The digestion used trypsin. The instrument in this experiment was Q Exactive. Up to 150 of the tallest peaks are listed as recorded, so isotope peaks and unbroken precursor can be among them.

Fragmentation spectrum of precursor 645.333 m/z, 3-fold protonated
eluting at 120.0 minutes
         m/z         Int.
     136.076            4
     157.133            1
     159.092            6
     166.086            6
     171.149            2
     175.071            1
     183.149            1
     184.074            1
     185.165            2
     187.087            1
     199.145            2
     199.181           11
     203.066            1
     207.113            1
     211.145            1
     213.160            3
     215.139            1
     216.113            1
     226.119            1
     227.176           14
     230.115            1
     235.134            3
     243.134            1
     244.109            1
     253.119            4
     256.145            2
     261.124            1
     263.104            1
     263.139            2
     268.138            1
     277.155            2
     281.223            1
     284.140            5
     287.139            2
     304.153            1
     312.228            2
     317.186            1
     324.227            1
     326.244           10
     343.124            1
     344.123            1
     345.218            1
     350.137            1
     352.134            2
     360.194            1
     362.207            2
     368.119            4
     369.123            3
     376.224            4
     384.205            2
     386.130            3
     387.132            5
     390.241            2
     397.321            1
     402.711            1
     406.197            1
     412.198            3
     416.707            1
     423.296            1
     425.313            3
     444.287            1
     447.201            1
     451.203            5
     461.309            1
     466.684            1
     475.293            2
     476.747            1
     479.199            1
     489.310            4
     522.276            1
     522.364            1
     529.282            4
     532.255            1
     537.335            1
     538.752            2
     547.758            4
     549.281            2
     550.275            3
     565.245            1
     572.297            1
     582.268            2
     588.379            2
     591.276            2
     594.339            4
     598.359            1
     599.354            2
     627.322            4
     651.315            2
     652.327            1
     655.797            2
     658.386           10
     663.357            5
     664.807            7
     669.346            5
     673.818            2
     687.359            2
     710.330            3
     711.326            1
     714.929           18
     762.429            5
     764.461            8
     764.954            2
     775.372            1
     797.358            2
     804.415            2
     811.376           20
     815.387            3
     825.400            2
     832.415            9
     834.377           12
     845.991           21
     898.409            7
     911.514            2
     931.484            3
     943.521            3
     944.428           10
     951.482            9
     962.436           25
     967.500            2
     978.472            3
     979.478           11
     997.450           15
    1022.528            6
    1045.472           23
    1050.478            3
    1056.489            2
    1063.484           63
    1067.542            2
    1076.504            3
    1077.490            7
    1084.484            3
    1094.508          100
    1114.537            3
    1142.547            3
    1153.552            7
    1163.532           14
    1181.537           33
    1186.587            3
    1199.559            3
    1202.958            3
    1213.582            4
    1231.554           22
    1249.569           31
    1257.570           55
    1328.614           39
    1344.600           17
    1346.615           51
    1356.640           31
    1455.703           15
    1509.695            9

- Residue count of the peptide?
  Length: 15 residues.

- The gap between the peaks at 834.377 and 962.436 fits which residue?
  Gap 128.059: glutamine (Q), residue mass 128.059.

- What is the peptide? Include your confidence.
  - LLVVYPWTQRYFDSF - 99%

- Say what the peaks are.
  166.086	y1
253.119	y2
834.377	y6
962.436	y7
1063.484	y8
1249.569	y9
1346.615	y10
673.818	y10++
227.176	b2
326.244	b3
425.313	b4
588.379	b5
350.137	y3-H2O
944.428	y7-H2O
1045.472	y8-H2O
1231.554	y9-H2O
1328.614	y10-H2O
664.807	y10-H2O++
199.181	a2
397.321	a4
967.500	parent++
312.228	int(LVV)
360.194	int(VYP)
362.207	int(VVY)
447.201	int(YPW)
475.293	int(LVVY)
549.281	int(TQRY)
572.297	int(WTQR)
582.268	int(RYFD)
669.346	int(PWTQR)
832.415	int(PWTQRY)
136.076	immonium Y
159.092	immonium W

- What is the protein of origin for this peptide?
  Hemoglobin subunit beta-2 (Hbb-b2, P02089), residues 32 to 46; number of other genes with the same peptide: 6.

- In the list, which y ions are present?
  y1, y2, y6, y7, y8, y9 and y10.

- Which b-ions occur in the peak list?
  b2, b3, b4 and b5.